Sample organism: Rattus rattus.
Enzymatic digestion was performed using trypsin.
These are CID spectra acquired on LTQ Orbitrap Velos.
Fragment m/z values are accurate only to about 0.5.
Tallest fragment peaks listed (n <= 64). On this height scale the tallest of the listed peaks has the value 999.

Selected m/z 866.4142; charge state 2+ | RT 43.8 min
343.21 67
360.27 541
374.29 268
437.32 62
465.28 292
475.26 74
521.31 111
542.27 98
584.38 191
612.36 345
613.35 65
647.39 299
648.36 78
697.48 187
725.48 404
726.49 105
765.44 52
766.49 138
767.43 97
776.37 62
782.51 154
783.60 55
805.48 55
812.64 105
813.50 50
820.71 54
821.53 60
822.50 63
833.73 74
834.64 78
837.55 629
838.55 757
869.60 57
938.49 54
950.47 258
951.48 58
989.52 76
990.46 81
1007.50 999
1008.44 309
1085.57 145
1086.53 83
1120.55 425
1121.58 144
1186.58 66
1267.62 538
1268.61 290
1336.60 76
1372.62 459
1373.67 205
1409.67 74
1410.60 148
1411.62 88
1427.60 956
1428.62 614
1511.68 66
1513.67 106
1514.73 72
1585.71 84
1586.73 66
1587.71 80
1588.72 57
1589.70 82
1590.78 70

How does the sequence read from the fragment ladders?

A neutral mass of 1730.814 Da follows from the precursor at m/z 866.4142 with charge 2+.

Starting from water plus a proton (19.018), the y series reads from the C-terminus:
y(n) 360.27: +341.25 = a gap of unknown composition
y(n) 475.26: +114.99 = D
y(n) 647.39: +172.13 = a gap that fits A + T, or D + G (order open)
y(n) 776.37: +128.98 = E
y(n) 950.47: +174.10 = possibly S + S
y(n) 1007.50: +57.03 = G
y(n) 1120.55: +113.05 = L/I
y(n) 1267.62: +147.07 = F
End of the y ladder to MH+: 464.20 = C(+57.02) with the terminal +304.21

b series, read from the N-terminus, beginning at a proton (1.007):
b1 465.28: +464.27 = C(+57.02) with the terminal +304.21
b2 612.36: +147.08 = F
b3 725.48: +113.12 = L/I
b4 782.51: +57.03 = G
b5 869.60: +87.09 = S
b7 1085.57: +215.97 = a gap that fits D + T, or E + S (order open)
b8 1186.58: +101.01 = T
b(n) 1372.62: +186.04 = a gap that fits W, or A + D, or E + G, or S + V (order open)
Final b -> MH+ less water: 341.19 = a gap of unknown composition

b 869.60 plus y 776.37 differs from the neutral mass plus two protons by 86.86 = S
b 1186.58 plus y 475.26 differs from the neutral mass plus two protons by 70.99 = A

Reading, N- to C-terminus: [iTRAQ8plex]-C[Carbamidomethyl]FLGSSETAD(341.25 Da) (unresolved stretches are given as masses). Mass does not tell L from I, so L stands for either.

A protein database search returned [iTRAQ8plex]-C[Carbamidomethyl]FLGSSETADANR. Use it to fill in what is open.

341.25 = ANR (calculated 341.181)
Calculated mass 1730.820 Da; observed 1730.814 Da.

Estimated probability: 0.99
Ions assigned:
343.21 → y3-NH3
360.27 → y3
437.32 → a1
465.28 → b1
475.26 → y4
584.38 → a2
612.36 → b2
613.35 → b2 isotope
647.39 → y6
648.36 → y6 isotope
697.48 → a3
725.48 → b3
726.49 → b3 isotope
765.44 → b4-NH3
776.37 → y7
782.51 → b4
783.60 → b4 isotope
869.60 → b5
938.49 → b6-H2O
950.47 → y9
951.48 → y9 isotope
989.52 → y10-H2O
990.46 → y10-NH3
1007.50 → y10
1008.44 → y10 isotope
1085.57 → b7
1086.53 → b7 isotope
1120.55 → y11
1121.58 → y11 isotope
1186.58 → b8
1267.62 → y12
1268.61 → y12 isotope
1372.62 → b10
1373.67 → b10 isotope